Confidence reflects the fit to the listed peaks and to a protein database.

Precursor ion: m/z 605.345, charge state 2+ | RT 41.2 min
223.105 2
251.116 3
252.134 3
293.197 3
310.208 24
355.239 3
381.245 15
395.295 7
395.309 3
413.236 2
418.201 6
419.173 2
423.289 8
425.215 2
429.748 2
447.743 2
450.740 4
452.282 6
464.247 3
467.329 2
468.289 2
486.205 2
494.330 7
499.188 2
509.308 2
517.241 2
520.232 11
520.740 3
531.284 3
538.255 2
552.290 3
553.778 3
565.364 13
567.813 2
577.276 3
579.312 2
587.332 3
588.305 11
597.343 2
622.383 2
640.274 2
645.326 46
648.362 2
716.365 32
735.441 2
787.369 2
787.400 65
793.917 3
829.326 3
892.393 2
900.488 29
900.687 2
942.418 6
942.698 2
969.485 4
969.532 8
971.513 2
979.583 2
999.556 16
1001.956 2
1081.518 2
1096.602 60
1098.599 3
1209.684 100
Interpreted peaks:
418.201: y4
531.284: y5 +I
588.305: y6 +G
645.326: y7 +G
716.365: y8 +A
787.400: y9 +A
900.488: y10 +I
450.740: y10²⁺
999.556: y11 +V
1096.602: y12 +P
310.208: b3 +IPV
423.289: b4 +I
494.330: b5 +A
565.364: b6 +A
622.383: b7 +G
1209.684: p
381.245: internal-PVIA
452.282: internal-PVIAA
Peptide: IPVIAAGGIADGR, very strong, 99%
PTMs: none | Calculated monoisotopic mass: 1208.6877 Da | Intensity explained: 77% | Bond coverage: 9 of 12 | Precursor neutral mass: 1208.675 Da | Residues whose order the peaks leave open: A10-R13

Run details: Proteolysis: trypsin.